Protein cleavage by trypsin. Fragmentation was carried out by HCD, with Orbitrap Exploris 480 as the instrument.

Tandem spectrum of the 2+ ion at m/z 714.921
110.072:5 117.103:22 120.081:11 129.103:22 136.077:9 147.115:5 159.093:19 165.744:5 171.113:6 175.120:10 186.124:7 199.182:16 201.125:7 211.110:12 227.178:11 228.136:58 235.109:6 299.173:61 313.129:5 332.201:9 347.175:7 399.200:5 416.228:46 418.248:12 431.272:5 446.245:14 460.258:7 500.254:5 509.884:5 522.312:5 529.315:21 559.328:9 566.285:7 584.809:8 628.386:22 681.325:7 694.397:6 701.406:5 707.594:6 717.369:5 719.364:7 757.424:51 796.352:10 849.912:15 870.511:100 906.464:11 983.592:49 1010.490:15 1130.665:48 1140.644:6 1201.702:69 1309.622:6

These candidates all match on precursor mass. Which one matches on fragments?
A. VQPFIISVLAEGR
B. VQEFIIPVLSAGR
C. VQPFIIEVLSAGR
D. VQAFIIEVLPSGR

D: VQAFIIEVLPSGR. b and y ion matches: 3 for A, 3 for B, 3 for C and 13 for D.

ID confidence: secure, 99%
Peak assignments: 175.120 y1, 416.228 y4, 529.315 y5, 628.386 y6, 757.424 y7, 870.511 y8, 983.592 y9, 1130.665 y10, 1201.702 y11, 228.136 b2, 299.173 b3, 446.245 b4, 559.328 b5, 399.200 y4-NH3, 211.110 b2-NH3, 418.248 a4, 199.182 internal-II-CO, 227.178 internal-II, 332.201 internal-AFI, 347.175 internal-QAF, 460.258 internal-QAFI, 120.081 imm. F